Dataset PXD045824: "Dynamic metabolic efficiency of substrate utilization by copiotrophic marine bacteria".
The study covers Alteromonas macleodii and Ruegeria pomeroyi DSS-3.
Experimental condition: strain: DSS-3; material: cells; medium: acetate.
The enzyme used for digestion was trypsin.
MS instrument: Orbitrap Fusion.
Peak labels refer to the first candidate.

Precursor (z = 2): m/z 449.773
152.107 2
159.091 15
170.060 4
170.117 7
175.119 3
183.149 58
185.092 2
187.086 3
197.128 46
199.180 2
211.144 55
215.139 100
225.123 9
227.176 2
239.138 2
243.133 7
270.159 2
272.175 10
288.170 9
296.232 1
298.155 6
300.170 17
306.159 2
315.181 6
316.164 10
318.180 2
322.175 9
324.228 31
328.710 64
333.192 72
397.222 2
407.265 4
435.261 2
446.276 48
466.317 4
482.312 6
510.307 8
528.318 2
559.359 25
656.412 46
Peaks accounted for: W immonium 159.091, internal-LP-CO 183.149, internal-II-CO 199.180, internal-LP 211.144, a2 215.139, b2-H2O 225.123, internal-II 227.176, b2 243.133, internal-IW-CO 272.175, internal-IW 300.170, y2-H2O 315.181, y2-NH3 316.164, b3-H2O 322.175, internal-LPI 324.228, y5²⁺ 328.710, y2 333.192, b4-H2O 435.261, y3 446.276, internal-PIIW 510.307, y4 559.359, y5 656.412
Possible identities:
#1 ELPIIWK - near certain, 98%
Modifications: none; Formula: C45H71N9O10; Intensity explained: 85%; Bond coverage: 4 of 6; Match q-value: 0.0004; Protein's organism: Ruegeria pomeroyi; Neutral mass: 897.531 Da; Residues whose order the peaks leave open: E1-L2, W6-K7